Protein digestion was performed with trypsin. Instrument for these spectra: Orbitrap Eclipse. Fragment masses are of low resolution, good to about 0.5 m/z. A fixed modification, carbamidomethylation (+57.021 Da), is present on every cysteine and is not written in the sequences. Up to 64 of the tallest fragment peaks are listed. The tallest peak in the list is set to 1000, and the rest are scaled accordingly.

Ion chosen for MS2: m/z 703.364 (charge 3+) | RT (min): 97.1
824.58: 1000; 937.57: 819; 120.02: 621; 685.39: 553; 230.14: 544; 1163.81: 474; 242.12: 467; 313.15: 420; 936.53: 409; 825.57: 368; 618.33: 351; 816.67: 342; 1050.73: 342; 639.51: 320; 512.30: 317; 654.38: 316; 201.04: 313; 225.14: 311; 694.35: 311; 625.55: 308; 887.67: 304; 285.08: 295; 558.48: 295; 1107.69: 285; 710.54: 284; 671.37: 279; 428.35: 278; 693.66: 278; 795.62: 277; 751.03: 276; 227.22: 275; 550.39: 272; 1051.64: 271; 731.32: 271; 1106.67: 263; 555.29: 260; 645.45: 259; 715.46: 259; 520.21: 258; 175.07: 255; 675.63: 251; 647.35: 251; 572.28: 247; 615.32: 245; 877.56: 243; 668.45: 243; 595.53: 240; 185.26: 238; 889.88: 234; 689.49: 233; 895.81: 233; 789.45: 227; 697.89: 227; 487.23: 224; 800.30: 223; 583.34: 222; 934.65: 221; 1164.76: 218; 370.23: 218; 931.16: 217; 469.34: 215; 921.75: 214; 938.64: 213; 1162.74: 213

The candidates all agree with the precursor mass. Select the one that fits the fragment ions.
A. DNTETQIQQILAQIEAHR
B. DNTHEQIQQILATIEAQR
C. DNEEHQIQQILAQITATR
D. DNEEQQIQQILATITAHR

The peptide is DNTETQIQQILAQIEAHR (A). Matched b and y ions stand at 12 for A, 4 for B, 7 for C and 2 for D.

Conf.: 0.99
Matched peaks: [(175.07, "y1"), (230.14, "b2"), (313.15, "b3-H2O or y5^2"), (469.34, "y8^2"), (512.30, "y4"), (625.55, "y5"), (671.37, "b6-H2O"), (689.49, "b6"), (710.54, "y12^2"), (824.58, "y7"), (825.57, "y7+i"), (931.16, "y16-H2O^2"), (937.57, "y8"), (938.64, "y8+i"), (1050.73, "y9"), (1051.64, "y9+i")]